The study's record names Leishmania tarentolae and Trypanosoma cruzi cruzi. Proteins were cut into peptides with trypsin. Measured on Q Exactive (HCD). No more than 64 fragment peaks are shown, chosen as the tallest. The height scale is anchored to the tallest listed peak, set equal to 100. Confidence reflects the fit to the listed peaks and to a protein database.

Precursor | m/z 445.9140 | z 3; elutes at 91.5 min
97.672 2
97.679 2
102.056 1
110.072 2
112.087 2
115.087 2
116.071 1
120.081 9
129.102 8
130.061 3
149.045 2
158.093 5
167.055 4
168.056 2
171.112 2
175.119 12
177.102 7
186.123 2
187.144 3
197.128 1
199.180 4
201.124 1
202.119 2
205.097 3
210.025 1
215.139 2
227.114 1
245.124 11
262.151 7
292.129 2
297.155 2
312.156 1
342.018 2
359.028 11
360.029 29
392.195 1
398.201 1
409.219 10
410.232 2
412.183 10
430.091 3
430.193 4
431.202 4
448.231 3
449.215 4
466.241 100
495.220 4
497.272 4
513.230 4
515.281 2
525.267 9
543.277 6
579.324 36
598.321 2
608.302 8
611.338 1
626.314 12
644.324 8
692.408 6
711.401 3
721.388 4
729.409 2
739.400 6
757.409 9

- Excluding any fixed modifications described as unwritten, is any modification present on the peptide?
  No modification to report.

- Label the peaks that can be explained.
  y1 = 175.119 | y2 = 262.151 | y3 = 409.219 | y4 = 466.241 | y5 = 579.324 | y6 = 692.408 | b4 = 430.193 | b5 = 543.277 | b6 = 644.324 | b7 = 757.409 | y1-NH3 = 158.093 | y2-NH3 = 245.124 | y3-NH3 = 392.195 | y4-H2O = 448.231 | y4-NH3 = 449.215 | b3-H2O = 297.155 | b4-H2O = 412.183 | b5-H2O = 525.267 | b6-H2O = 626.314 | b7-H2O = 739.400 | a1 = 102.056 | a5 = 515.281 | a7 = 729.409 | internal IG = 171.112 | internal GF-CO = 177.102 | internal GK = 186.123 | internal IT-CO = 187.144 | internal IT-H2O = 197.128 | internal GF = 205.097 | internal IT = 215.139 | internal GFS = 292.129 | immonium R-NH3 = 112.087 | immonium F = 120.081

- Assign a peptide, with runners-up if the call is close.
    EGKDITLIGFSR (firm)